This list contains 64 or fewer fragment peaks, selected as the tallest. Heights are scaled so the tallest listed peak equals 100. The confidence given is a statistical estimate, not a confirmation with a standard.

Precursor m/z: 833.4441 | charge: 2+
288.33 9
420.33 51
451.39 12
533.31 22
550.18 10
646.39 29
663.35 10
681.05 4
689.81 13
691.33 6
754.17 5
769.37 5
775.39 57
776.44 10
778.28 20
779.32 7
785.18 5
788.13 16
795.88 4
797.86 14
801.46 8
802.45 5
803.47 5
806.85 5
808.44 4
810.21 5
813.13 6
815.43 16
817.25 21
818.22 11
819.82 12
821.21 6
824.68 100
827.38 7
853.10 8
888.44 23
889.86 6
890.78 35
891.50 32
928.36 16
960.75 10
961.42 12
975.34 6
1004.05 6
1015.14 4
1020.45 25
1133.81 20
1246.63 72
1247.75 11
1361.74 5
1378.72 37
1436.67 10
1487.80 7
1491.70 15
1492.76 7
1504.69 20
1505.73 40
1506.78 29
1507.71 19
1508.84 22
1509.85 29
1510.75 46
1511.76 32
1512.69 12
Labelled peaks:
m/z 288.33: y(2)
m/z 420.33: b(1)
m/z 533.31: b(2)
m/z 646.39: b(3)
m/z 691.33: y(5)
m/z 775.39: b(4)
m/z 776.44: b(4) 13C
m/z 778.28: y(6)
m/z 779.32: y(6) 13C
m/z 824.68: p-H2O²⁺
m/z 888.44: b(5)
m/z 891.50: y(7)
m/z 975.34: b(6)
m/z 1020.45: y(8)
m/z 1246.63: y(10)
m/z 1247.75: y(10) 13C
m/z 1361.74: b(9)-NH3
m/z 1378.72: b(9)
m/z 1491.70: b(10)
m/z 1492.76: b(10) 13C
Interpretation: [TMTpro]-DLLELSC[Carbamidomethyl]NELR
P(correct): 99%
Other candidates: none in contention
PTMs: a TMTpro tag on the N-terminus and carbamidomethylation on C7; Formula: C64[13C]7H121N17[15N]2O24S; Precursor error: +0.5 ppm; Share of listed intensity explained: 48%; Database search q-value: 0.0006; Protein's organism: Homo sapiens; Observed mass: 1664.874 Da; Order not fixed by the main ion series: C7-E9

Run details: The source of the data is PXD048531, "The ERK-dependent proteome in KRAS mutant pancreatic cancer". The material is from Homo sapiens. Sample conditions: material: cultured cells; health: pancreatic ductal adenocarcinoma (KRAS mutant); extract: total peptides (global proteome); multiplexed conditions: SCH772984 1 uM vs vehicle (DMSO), 1 h and 24 h; fraction: 15. Proteins were proteolysed with trypsin. Fragmentation by CID; spectra measured on Orbitrap Fusion Lumos. The fragment scans are low resolution (about ±0.5 m/z).